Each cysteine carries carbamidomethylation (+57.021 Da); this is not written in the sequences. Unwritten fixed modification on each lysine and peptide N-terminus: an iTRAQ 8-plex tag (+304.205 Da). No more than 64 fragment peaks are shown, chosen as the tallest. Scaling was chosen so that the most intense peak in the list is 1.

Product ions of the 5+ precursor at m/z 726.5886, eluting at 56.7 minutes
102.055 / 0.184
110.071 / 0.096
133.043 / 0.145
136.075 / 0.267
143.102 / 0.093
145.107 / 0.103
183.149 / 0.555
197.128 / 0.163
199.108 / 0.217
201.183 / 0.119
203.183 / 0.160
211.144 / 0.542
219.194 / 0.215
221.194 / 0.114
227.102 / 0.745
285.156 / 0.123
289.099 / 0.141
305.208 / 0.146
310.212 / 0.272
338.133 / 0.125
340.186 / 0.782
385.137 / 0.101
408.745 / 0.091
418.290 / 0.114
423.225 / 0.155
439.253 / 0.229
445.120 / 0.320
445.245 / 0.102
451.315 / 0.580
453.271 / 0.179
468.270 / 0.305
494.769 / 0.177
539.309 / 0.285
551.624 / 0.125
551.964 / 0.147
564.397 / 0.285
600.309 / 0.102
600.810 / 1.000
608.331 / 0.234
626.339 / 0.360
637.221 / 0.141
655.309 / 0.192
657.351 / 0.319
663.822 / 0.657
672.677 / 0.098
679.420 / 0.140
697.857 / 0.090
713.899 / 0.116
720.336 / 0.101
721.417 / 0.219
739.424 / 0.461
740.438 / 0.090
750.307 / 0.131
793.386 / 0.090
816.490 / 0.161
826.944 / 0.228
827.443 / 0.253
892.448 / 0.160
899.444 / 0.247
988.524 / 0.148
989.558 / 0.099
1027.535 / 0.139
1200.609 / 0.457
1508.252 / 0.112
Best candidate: YASICQQNGIVPIVEPEILPDGDHDLK [99%]
Mods: only the fixed ones
Elemental formula: C147[13C]14H258N40[15N]2O50S
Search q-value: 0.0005
Labelled peaks: 600.810 [y8 2+], 340.186 [internal PEI], 227.102 [internal EP], 451.315 [y1], 183.149 [internal PI-CO], 211.144 [internal PI], 739.424 [b4], 1200.609 [y8], 626.339 [b3], 657.351 [y9 2+], 468.270 [b1], 539.309 [b2], 564.397 [y2], 310.212 [internal IVP], 136.075 [Imm-Y], 827.443 [y12 2+ isotope], 899.444 [b5], 608.331 [b3-H2O], 439.253 [internal PIVE], 826.944 [y12 2+], 721.417 [b4-H2O], 199.108 [internal EP-CO], 102.055 [Imm-E], 453.271 [internal PEIL], 494.769 [y6 2+], 197.128 [internal VP], 816.490 [y4], 988.524 [y6], 551.964 [y12 3+ isotope], 305.208 [cleaved tag], 133.043 [Imm-C(cam)], 637.221 [internal PDGDHD], 289.099 [internal CQ], 679.420 [y3], 1027.535 [b6], 551.624 [y12 3+], 285.156 [internal NGI], 713.899 [y10 2+], 385.137 [internal PDGD], 110.071 [Imm-H], 408.745 [y4 2+], 740.438 [b4 isotope]

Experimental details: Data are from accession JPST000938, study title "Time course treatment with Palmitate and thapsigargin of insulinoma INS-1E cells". Biological source: Rattus rattus. The sample: material: INS-1E insulinoma cells; strain: INS-1E. The proteins were cleaved with trypsin. Recorded with HCD fragmentation (instrument: LTQ Orbitrap Velos).